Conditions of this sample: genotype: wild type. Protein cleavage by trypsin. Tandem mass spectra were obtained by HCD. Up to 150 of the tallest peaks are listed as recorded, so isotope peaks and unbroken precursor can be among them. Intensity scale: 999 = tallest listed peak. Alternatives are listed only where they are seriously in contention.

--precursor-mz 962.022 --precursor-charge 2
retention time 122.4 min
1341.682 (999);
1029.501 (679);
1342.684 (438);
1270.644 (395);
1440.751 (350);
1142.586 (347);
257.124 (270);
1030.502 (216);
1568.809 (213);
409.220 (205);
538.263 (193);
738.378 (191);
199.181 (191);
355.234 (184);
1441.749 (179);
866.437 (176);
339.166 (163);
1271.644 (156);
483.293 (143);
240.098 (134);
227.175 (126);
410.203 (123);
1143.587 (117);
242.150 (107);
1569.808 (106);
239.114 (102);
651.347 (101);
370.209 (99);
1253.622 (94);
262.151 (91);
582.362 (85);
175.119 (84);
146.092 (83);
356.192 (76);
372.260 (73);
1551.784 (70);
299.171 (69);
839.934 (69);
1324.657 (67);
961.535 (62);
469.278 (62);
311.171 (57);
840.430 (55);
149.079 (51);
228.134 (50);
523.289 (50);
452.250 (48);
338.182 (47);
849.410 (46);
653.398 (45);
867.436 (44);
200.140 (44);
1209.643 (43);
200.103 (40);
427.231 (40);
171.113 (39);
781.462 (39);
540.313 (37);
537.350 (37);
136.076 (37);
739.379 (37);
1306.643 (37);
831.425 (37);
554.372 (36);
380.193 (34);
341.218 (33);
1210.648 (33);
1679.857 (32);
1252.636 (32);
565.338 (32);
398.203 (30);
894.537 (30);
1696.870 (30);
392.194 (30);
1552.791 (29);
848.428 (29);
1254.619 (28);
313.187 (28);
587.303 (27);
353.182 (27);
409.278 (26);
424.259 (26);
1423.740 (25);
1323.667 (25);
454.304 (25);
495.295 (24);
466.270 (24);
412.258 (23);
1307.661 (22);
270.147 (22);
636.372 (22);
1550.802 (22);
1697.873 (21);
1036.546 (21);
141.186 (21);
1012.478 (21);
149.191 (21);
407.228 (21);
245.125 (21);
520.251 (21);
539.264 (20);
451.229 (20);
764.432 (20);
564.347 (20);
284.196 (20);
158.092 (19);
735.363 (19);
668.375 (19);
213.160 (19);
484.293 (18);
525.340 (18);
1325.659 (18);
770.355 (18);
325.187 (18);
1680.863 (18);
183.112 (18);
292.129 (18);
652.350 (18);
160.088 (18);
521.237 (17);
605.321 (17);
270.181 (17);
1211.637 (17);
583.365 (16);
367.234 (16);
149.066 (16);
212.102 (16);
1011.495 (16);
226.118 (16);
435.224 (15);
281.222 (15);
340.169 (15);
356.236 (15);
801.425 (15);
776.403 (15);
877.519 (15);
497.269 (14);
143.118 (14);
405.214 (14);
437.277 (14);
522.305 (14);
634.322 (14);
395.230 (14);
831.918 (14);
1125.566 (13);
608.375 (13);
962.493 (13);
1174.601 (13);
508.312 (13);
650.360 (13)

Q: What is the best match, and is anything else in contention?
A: LLQQVAQIYQSIEFSR, confident, 99%

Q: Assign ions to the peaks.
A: y1 = 175.119, y2 = 262.151, y3 = 409.220, y4 = 538.263, y5 = 651.347, y6 = 738.378, y7 = 866.437, y8 = 1029.501, y9 = 1142.586, y10 = 1270.644, y11 = 1341.682, y12 = 1440.751, y13 = 1568.809, y14 = 1696.870, b2 = 227.175, b3 = 355.234, b4 = 483.293, b5 = 582.362, b6 = 653.398, b7 = 781.462, b8 = 894.537, y1-NH3 = 158.092, y2-NH3 = 245.125, y3-NH3 = 392.194, y4-H2O = 520.251, y4-NH3 = 521.237, y5-NH3 = 634.322, y7-H2O = 848.428, y7-NH3 = 849.410, y8-H2O = 1011.495, y8-NH3 = 1012.478, y9-NH3 = 1125.566, y10-H2O = 1252.636, y10-NH3 = 1253.622, y11-H2O = 1323.667, y11-NH3 = 1324.657, y13-H2O = 1550.802, y13-NH3 = 1551.784, y14-H2O++ = 839.934, b4-NH3 = 466.270, b5-H2O = 564.347, b5-NH3 = 565.338, b6-NH3 = 636.372, b7-NH3 = 764.432, b8-NH3 = 877.519, a2 = 199.181, int VA-CO = 143.118, int VA = 171.113, int AQ = 200.103, int QV-CO = 200.140, int QV = 228.134, int LQ = 242.150, int QQ = 257.124, int YQ = 292.129, int QVA = 299.171, int AQI = 313.187, int QQV = 356.192, int LQQ = 370.209, int QIY = 405.214, int VAQI = 412.258, int QQVA = 427.231, int LQQV = 469.278, Imm-Y = 136.076, b3 M+1 = 356.236, b4 M+1 = 484.293, y4 M+1 = 539.264, b5 M+1 = 583.365, y5 M+1 = 652.350, y6 M+1 = 739.379, y14-H2O++ M+1 = 840.430, y7 M+1 = 867.436, y8 M+1 = 1030.502, y9 M+1 = 1143.587, y10-NH3 M+1 = 1254.619, y10 M+1 = 1271.644, y11-NH3 M+1 = 1325.659, y11 M+1 = 1342.684, y12 M+1 = 1441.749, y13-NH3 M+1 = 1552.791, y13 M+1 = 1569.808, y14 M+1 = 1697.873

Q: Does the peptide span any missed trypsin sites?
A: Zero.